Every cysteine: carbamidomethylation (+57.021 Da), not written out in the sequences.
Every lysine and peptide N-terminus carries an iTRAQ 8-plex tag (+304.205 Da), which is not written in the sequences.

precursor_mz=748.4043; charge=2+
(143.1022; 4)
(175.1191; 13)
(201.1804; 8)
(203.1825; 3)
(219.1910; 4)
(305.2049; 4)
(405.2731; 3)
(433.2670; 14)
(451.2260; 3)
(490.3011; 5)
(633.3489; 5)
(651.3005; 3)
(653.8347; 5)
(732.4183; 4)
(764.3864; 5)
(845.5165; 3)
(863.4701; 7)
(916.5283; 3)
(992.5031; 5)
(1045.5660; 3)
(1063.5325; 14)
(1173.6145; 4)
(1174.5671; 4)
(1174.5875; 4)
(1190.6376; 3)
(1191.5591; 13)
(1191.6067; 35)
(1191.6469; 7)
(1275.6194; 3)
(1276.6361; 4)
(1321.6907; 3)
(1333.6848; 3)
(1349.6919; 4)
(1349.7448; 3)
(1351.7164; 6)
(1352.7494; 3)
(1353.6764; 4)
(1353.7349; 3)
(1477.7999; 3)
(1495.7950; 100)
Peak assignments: y1 = 175.1191; a1 = 405.2731; b1 = 433.2670; y3 = 451.2260; b3 = 633.3489; y5 = 651.3005; b4 = 732.4183; y6 = 764.3864; b5 = 845.5165; y7 = 863.4701; b6 = 916.5283; y8 = 992.5031; b7 = 1045.5660; y9 = 1063.5325; b9 = 1321.6907; parent = 1495.7950
ID: QAEVLAEFER
Match probability: 0.99
Alternatives: none close
PTMs: only the fixed ones | Chemical formula: C59[13C]7H106N17[15N]O21 | Precursor mass error: -3.0 ppm | Protein match: U4/U6 small nuclear ribonucleoprotein Prp4 (Prpf4, Q9DAW6) | Residues: 82-91 | Species: Mus musculus | Precursor neutral mass: 1494.794 Da | Order not shown by the fragments: F8-E9

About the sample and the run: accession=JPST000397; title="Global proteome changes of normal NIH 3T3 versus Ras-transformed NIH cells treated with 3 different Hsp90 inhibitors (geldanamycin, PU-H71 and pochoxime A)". The sample under study is from Mus musculus. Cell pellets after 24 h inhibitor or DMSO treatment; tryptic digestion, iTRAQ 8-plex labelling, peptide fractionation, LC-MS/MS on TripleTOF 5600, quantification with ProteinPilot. Experimental condition: material: cultured fibroblast cells; time: 24 h treatment; medium: DMEM with 10% fetal bovine serum; mixed in run: normal NIH-3T3 and Ras-transformed NIH-3T3 cells treated with vehicle (DMSO), geldanamycin, PU-H71 or pochoxime A. Digest: trypsin. Mass spectrometer used: TripleTOF 5600.